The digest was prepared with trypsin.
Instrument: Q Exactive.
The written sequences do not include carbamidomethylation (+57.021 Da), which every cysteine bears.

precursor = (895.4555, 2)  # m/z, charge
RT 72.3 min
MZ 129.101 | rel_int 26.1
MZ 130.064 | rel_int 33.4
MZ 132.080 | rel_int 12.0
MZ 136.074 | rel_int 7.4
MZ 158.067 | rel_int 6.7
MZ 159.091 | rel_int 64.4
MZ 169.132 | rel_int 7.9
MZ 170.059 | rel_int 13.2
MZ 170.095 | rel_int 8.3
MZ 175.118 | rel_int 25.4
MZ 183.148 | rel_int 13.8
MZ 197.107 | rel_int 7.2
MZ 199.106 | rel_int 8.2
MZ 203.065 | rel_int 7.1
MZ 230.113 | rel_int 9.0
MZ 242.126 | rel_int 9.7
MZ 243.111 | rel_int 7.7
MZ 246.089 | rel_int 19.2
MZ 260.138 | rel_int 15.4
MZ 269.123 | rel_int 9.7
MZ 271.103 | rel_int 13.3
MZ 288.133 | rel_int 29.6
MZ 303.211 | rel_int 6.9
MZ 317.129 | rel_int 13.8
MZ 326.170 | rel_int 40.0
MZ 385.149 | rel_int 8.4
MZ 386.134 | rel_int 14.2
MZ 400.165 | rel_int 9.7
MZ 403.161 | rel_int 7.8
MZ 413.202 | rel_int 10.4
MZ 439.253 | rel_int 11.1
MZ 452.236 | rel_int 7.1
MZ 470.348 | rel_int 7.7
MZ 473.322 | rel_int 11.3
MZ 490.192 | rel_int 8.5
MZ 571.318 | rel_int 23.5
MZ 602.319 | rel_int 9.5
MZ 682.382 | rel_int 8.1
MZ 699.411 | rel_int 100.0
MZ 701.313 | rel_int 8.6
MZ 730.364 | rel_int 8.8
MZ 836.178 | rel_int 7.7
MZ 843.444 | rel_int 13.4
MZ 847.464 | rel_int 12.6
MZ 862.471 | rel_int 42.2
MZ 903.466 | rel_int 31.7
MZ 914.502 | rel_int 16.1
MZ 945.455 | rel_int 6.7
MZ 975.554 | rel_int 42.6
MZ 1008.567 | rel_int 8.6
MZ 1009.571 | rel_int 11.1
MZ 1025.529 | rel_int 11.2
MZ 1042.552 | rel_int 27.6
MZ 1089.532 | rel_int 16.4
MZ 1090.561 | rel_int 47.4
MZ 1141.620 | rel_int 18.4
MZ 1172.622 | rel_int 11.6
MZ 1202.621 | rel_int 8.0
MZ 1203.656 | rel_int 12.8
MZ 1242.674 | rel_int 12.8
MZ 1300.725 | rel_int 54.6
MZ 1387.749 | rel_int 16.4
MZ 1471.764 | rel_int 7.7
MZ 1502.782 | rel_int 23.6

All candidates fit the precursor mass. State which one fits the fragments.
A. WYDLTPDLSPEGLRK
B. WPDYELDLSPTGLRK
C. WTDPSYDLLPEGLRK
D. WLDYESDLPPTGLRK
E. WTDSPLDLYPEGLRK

E: WTDSPLDLYPEGLRK.

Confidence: 0.99
Peaks accounted for: y1-H2O at 129.101, imm Y at 136.074, imm W at 159.091, int DS at 203.065, a2 at 260.138, b2 at 288.133, y2 at 303.211, int PLD at 326.170, b3-H2O at 385.149, b3 at 403.161, int DSPL at 413.202, int PLDL at 439.253, y4 at 473.322, b4 at 490.192, int PLDLY at 602.319, y6-NH3 at 682.382, y6 at 699.411, y7 at 862.471, y8 at 975.554, y10 at 1203.656, y11 at 1300.725, y12 at 1387.749, y13 at 1502.782
Another precursor seems to contribute: LVEKGEPVGVIAAQSIGEPGTQLTMR/3 at m/z 894.14, with y1 at 175.118, y8 at 903.466, b10 at 1008.567, y10 at 1089.532, y11 at 1202.621